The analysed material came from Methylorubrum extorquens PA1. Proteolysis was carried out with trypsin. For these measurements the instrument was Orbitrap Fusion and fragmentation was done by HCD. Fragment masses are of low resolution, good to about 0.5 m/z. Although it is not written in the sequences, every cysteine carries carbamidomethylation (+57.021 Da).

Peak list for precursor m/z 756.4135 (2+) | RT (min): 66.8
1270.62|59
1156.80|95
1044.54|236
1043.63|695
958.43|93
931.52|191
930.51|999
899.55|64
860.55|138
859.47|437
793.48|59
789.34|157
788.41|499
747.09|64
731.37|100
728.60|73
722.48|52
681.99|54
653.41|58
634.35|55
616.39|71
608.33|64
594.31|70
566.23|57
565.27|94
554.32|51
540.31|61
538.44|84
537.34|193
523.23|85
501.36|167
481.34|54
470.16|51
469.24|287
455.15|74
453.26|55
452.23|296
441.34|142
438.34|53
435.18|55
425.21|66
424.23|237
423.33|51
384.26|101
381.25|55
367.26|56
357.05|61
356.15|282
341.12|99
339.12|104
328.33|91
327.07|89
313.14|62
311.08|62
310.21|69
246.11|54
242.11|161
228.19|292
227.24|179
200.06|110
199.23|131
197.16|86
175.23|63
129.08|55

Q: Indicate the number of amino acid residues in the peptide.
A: 16 residues.

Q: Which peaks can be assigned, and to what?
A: {"y1+": 175.23, "y2+": 246.11, "y5+": 501.36, "y6+": 616.39, "y7+": 731.37, "y8+": 788.41, "y9+": 859.47, "y10+": 930.51, "y11+": 1043.63, "y12+": 1156.80, "y13+": 1270.62, "b2+": 129.08, "b3+": 242.11, "b4+": 356.15, "b5+": 469.24, "b7+": 653.41, "y2-H2O+": 228.19, "b4-NH3+": 339.12, "b5-NH3+": 452.23, "b6-NH3+": 565.27, "a5+": 441.34, "a6+": 554.32, "b4+ isotope": 357.05, "b5-NH3+ isotope": 453.26, "b5+ isotope": 470.16, "y8+ isotope": 789.34, "y9+ isotope": 860.55, "y10+ isotope": 931.52, "y11+ isotope": 1044.54}

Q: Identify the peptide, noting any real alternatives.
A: GALNIIAAGDDAAIAR
Confidence in the match: high, 99%